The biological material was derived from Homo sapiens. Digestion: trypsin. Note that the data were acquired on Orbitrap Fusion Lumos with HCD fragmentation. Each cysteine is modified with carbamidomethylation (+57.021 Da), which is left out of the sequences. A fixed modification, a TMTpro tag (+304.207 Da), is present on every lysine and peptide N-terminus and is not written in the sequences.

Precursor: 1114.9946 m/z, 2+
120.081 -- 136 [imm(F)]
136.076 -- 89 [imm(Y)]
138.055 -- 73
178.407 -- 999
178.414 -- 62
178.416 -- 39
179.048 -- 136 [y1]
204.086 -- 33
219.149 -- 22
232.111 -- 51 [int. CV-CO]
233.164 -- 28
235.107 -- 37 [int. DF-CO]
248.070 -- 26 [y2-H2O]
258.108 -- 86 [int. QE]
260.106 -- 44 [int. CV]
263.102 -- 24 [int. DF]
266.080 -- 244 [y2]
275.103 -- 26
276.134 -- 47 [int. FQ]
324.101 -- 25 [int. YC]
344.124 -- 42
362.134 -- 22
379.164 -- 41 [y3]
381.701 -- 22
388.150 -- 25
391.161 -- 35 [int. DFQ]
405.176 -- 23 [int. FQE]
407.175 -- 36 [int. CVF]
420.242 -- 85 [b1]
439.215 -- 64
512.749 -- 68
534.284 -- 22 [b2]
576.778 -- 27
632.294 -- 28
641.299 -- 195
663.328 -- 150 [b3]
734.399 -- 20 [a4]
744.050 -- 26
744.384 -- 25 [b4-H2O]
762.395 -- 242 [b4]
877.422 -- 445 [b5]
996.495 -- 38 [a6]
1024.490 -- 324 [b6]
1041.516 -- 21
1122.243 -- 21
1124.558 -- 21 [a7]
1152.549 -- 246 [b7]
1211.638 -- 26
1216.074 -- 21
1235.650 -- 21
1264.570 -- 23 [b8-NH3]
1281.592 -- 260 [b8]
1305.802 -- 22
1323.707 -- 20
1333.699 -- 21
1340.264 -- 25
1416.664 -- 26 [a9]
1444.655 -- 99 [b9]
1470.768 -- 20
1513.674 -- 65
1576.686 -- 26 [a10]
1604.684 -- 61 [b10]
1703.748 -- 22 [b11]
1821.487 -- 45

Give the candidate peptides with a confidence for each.
DNEVDFQEYCVFLSC
Certainty: firm

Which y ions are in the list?
y1, y2 and y3.

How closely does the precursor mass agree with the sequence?
The theoretical value, m/z 1114.9936, yields a relative error of +0.9 ppm.

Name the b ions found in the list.
b1, b2, b3, b4, b5, b6, b7, b8, b9, b10 and b11.